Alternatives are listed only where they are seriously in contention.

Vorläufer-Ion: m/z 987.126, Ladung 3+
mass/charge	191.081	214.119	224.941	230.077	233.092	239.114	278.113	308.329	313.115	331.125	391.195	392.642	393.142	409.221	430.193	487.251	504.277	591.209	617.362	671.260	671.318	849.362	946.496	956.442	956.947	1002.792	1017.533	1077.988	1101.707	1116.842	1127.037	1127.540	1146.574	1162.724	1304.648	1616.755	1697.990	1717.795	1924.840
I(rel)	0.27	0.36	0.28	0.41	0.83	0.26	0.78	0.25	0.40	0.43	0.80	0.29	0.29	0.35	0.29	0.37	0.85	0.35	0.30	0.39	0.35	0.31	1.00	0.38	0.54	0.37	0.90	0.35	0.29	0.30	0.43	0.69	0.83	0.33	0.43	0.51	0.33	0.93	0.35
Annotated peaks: [(214.119, "int NV"), (230.077, "int ND"), (239.114, "int HT"), (278.113, "b2"), (313.115, "int TD[Dehydrated]N"), (331.125, "int NDT"), (391.195, "y3"), (393.142, "b3"), (430.193, "int DTNV"), (487.251, "y4-NH3"), (504.277, "y4"), (591.209, "b5-NH3"), (617.362, "y5"), (946.496, "y8"), (956.442, "y18^2"), (956.947, "y18^2 iso1"), (1017.533, "y9"), (1127.037, "y21^2"), (1127.540, "y21^2 iso1"), (1146.574, "y10"), (1304.648, "y12"), (1616.755, "y15"), (1717.795, "y16"), (1924.840, "b18-H2O")]
Assignment: YNDTNVVIEGHTD[Dehydrated]NTGTEASNQILSER - toss-up, 40% / YNDTNVVIEGHTDNT[Dehydrated]GTEASNQILSER - toss-up, 40% / YNDTNVVIEGHT[Dehydrated]DNTGTEASNQILSER - long shot, 10%
The site of the modification is ambiguous.
Source protein: OmpA family protein (CT1353, Q8KCR0)
Organism: Chlorobaculum tepidum
Measured neutral mass: 2958.356 Da

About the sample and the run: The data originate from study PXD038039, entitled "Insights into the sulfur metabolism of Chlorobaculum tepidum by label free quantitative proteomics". The sample analysed here came from Chlorobaculum tepidum TLS. Conditions of this sample: material: whole cell lysate; time: 40 hours post incubation. Protein cleavage by trypsin. Fragmentation by HCD.